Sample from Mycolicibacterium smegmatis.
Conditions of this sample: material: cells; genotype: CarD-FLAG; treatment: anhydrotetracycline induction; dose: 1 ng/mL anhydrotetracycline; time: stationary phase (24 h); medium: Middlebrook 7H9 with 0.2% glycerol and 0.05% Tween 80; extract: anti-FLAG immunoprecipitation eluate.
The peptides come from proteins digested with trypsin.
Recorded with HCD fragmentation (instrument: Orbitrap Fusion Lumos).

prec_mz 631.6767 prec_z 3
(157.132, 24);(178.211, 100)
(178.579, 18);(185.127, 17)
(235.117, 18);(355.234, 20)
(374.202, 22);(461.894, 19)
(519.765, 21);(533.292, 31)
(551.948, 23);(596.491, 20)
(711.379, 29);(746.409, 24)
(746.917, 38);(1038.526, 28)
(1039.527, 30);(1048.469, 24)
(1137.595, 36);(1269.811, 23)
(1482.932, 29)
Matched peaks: 746.917 y15++ iso1; 1137.595 y11; 1039.527 y10 iso1; 711.379 y7; 1038.526 y10; 746.409 y15++; 519.765 y10++; 355.234 internal-LGLA
Likeliest peptide: SGSGLGLALVAQQAELHGGK (toss-up)